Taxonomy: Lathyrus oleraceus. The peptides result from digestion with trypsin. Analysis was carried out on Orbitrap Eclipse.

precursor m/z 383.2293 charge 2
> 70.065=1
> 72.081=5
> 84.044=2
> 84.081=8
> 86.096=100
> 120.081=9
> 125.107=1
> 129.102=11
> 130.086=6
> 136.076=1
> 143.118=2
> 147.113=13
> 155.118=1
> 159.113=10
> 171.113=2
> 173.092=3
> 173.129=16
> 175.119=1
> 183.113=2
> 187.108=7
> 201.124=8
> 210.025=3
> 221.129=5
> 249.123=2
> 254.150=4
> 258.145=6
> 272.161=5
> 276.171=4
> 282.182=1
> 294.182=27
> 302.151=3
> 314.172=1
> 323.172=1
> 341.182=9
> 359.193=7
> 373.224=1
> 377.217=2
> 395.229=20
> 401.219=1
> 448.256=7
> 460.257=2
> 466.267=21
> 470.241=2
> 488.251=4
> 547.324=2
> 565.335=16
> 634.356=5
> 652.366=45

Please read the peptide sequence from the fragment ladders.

The precursor, m/z 383.2293 with charge state 2+, has neutral mass 764.444 Da.

y ladder from the C-terminus, baseline water + proton = 19.018:
y1 147.113: +128.095 = K
y2 294.182: +147.069 = F
y3 395.229: +101.047 = T
y4 466.267: +71.038 = A
y5 565.335: +99.068 = V
y6 652.366: +87.031 = S
From the last y ion to the whole peptide (MH+): 113.09 = L/I

The matching peptide is ISVATFK; 764.443 Da is its calculated mass. The ladders do not distinguish L from I.

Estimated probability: 0.99
Matched peaks: 72.081 -> imm(V) | 84.081 -> imm(K-NH3) | 86.096 -> imm(L/I) | 120.081 -> imm(F) | 129.102 -> y1-H2O | 130.086 -> y1-NH3 | 143.118 -> int VA-CO | 147.113 -> y1 | 159.113 -> int SV-CO | 171.113 -> int VA | 173.092 -> int AT | 173.129 -> a2 | 183.113 -> b2-H2O | 187.108 -> int SV | 201.124 -> b2 | 221.129 -> int TF-CO | 249.123 -> int TF | 254.150 -> int VAT-H2O | 258.145 -> int SVA | 272.161 -> int VAT | 276.171 -> y2-H2O | 282.182 -> b3-H2O | 294.182 -> y2 | 359.193 -> int SVAT | 377.217 -> y3-H2O | 395.229 -> y3 | 448.256 -> y4-H2O | 466.267 -> y4 | 547.324 -> y5-H2O | 565.335 -> y5 | 634.356 -> y6-H2O | 652.366 -> y6